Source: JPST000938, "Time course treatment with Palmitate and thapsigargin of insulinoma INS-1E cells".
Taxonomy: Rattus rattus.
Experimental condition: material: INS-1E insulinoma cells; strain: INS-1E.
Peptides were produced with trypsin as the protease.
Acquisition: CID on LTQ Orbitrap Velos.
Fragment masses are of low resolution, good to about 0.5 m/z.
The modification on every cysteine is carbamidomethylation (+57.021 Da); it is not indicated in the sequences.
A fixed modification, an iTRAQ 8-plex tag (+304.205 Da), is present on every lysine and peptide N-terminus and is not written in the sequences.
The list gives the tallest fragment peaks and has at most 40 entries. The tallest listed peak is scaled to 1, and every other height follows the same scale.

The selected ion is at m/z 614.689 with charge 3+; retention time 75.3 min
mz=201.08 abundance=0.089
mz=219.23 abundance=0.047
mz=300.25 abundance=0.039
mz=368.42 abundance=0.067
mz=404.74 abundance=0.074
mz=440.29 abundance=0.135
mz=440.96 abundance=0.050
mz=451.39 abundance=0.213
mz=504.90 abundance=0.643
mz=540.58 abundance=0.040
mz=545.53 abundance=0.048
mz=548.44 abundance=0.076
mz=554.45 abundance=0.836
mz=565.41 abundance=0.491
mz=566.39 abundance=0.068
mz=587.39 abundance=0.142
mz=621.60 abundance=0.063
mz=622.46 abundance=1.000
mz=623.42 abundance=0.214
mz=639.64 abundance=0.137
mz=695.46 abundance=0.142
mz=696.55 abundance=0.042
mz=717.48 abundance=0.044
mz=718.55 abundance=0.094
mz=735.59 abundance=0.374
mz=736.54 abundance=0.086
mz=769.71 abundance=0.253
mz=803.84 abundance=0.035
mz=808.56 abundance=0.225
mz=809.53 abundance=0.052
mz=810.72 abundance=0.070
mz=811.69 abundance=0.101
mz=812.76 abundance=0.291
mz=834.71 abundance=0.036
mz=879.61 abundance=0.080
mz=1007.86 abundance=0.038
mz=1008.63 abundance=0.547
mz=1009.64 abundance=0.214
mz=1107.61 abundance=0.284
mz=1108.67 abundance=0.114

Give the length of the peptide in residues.
Length: 12 residues.

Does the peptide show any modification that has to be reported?
None.

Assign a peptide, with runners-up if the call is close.
DFGAIAEVIGNK (0.99)

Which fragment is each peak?
622.46 is y3; 554.45 is b8 2+; 504.90 is b7 2+; 1008.63 is b7; 565.41 is y2; 735.59 is y4; 1107.61 is b8; 808.56 is b5; 1009.64 is b7 M+1; 623.42 is y3 M+1; 451.39 is y1; 695.46 is b4; 639.64 is b10 2+; 440.29 is b6 2+; 1108.67 is b8 M+1; 718.55 is y4-NH3; 736.54 is y4 M+1; 879.61 is b6; 548.44 is y2-NH3; 566.39 is y2 M+1; 368.42 is y4 2+; 809.53 is b5 M+1; 545.53 is b8-H2O 2+; 717.48 is y4-H2O; 834.71 is y5